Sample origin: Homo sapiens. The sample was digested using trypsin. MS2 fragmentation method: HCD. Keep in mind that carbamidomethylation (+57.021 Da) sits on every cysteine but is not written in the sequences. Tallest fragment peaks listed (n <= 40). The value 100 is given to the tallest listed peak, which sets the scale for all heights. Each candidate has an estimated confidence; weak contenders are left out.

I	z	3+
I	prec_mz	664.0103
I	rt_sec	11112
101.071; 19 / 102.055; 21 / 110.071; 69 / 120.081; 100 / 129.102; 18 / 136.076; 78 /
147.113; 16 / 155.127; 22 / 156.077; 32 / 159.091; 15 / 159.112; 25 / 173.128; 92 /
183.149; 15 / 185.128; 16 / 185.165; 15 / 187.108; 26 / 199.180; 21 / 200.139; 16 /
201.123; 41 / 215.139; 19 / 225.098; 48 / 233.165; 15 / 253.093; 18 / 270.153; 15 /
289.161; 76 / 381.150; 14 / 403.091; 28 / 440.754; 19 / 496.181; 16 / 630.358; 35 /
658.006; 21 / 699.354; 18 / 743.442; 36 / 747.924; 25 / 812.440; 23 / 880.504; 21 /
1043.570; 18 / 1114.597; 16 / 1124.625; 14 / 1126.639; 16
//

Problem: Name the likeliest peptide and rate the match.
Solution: N[Deamidated]HQDPLAVAYHLIIDNR (prob. 98%)

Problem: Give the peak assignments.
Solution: 289.161 [y2 +NR] | 630.358 [y5 +IID] | 743.442 [y6 +L] | 880.504 [y7 +H] | 440.754 [y7++] | 1043.570 [y8 +Y] | 1114.597 [y9 +A] | 747.924 [y13++] | 253.093 [b2 +N[Deamidated]H] | 381.150 [b3 +Q] | 496.181 [b4 +D] | 225.098 [a2] | 658.006 [parent-H2O+++] | 185.128 [internal LA] | 101.071 [Q immonium] | 110.071 [H immonium] | 136.076 [Y immonium]

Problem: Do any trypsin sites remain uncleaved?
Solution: It has none.

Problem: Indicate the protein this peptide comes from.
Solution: 5'-AMP-activated protein kinase catalytic subunit alpha-1 (PRKAA1, Q13131), residues 326 to 342.

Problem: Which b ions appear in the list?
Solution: b2, b3 and b4.